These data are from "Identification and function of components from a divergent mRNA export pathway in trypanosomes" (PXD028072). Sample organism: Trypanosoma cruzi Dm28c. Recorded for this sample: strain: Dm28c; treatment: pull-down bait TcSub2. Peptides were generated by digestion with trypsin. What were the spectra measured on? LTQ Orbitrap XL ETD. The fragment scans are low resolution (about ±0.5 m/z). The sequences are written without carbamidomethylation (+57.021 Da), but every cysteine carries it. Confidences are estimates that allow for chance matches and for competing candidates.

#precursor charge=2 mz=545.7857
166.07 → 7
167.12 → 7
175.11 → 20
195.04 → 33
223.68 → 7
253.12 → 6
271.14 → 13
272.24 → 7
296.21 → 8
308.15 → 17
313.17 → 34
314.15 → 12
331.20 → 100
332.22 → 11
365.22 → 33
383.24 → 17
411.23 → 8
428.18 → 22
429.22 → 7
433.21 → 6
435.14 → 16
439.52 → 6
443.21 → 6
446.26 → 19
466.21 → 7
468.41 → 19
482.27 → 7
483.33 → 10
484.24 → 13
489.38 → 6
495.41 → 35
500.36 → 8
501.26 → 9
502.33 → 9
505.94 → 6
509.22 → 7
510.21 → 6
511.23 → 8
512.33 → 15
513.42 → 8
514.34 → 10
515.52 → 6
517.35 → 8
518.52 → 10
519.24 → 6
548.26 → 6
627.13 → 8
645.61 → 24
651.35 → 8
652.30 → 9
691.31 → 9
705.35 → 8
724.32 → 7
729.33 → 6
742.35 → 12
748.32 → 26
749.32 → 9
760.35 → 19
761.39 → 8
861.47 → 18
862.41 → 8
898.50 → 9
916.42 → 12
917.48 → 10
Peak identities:
y1	175.11
y2	331.20
y3	446.26
y8 2+	468.41
b4	383.24
b7	760.35
b8	916.42
y2-H2O	313.17
y5-NH3	691.31
y6-NH3	748.32
b2-H2O	195.04
b3-H2O	308.15
b4-H2O	365.22
b5-H2O	512.33
b7-H2O	742.35
b8-H2O	898.50
y6-NH3 iso1	749.32
b7 iso1	761.39
Proposed peptides: {"(ac)-LGIGFDDRR": 0.45, "(ac)-LGLGFDDRR": 0.45}
Measured neutral mass: 1089.557 Da